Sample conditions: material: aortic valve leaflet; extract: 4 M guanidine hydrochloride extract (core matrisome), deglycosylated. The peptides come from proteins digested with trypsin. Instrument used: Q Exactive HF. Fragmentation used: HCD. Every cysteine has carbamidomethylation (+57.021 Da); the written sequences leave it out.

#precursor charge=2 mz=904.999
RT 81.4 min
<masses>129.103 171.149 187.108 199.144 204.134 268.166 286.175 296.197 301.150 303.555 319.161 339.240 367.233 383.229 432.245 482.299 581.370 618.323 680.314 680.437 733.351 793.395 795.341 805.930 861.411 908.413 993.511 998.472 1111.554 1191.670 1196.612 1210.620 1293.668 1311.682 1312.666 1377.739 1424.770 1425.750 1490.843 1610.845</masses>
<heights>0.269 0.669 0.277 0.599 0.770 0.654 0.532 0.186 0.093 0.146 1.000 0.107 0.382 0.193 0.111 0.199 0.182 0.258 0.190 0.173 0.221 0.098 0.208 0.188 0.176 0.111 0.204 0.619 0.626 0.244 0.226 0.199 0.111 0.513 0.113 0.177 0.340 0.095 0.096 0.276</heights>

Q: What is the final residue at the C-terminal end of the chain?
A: Lysine (K).

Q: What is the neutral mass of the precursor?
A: A neutral mass of 1807.983 Da follows from (m/z − 1.00728) × 2.

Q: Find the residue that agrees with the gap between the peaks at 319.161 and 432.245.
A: The observed gap, 113.084, agrees with the residue mass of leucine or isoleucine (L/I), 113.084.

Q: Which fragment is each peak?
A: 129.10 (y1-H2O+) | 171.15 (a2+) | 187.11 (y2-NH3+) | 199.14 (b2+) | 204.13 (y2+) | 268.17 (b3-H2O+) | 286.18 (b3+) | 301.15 (y3-H2O+) | 319.16 (y3+) | 367.23 (b4-H2O+) | 432.25 (y4+) | 581.37 (b6-H2O+) | 618.32 (y5+) | 680.44 (b7-H2O+) | 733.35 (y6+) | 805.93 (y14++) | 861.41 (y7+) | 998.47 (y8+) | 1111.55 (y9+) | 1191.67 (b11+) | 1210.62 (y10+) | 1293.67 (y11-H2O+) | 1311.68 (y11+) | 1377.74 (b12+) | 1490.84 (b13+) | 1610.85 (y14+)

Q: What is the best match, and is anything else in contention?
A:
1. VVSVLTVLHQDWLN[Deamidated]GK [99%]

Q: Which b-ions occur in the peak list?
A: b2, b3, b11, b12 and b13.

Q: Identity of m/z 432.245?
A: At m/z 432.245: y4+, corresponding to the last 4 residues (LNGK), charge 1+.

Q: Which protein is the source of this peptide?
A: Immunoglobulin gamma-1 heavy chain (P0DOX5), residues 304 to 319; number of other genes with the same peptide: 3.

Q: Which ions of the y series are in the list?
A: y2, y3, y4, y5, y6, y7, y8, y9, y10, y11 and y14.